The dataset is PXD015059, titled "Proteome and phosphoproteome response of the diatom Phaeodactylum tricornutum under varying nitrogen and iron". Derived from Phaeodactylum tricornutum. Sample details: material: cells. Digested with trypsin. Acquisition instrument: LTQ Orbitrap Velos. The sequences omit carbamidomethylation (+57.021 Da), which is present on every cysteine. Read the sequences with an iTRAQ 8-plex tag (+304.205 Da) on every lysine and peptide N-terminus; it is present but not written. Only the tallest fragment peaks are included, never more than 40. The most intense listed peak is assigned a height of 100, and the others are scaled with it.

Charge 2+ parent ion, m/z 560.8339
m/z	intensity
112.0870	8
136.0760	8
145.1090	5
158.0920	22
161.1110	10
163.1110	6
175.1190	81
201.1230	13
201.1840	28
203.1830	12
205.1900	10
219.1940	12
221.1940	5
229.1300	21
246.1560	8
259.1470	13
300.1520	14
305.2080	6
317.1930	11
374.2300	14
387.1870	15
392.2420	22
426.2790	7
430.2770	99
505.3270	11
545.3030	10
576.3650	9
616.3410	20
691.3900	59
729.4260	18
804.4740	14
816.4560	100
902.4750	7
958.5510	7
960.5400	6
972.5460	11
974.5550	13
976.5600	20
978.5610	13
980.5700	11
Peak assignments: 175.1190 -> y1 +R | 246.1560 -> y2 +A | 317.1930 -> y3 +A | 430.2770 -> y4 +L | 545.3030 -> y5 +D | 616.3410 -> y6 +A | 729.4260 -> y7 +L | 392.2420 -> b1 +S | 505.3270 -> b2 +L | 576.3650 -> b3 +A | 691.3900 -> b4 +D | 804.4740 -> b5 +L | 158.0920 -> y1-NH3 | 229.1300 -> y2-NH3 | 112.0870 -> imm R-NH3
Putative peptide: SLADLAAR, firm
PTMs: only the fixed ones
Formula: C41[13C]7H85N14[15N]O15
Calculated monoisotopic mass: 1119.6555 Da
Mass error: -2.0 ppm
Matched intensity: 53%
Cleavages seen: 7 of 7
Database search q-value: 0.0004
Protein's organism: Phaeodactylum tricornutum
Precursor neutral mass: 1119.653 Da
Order not fixed by the main ion series: none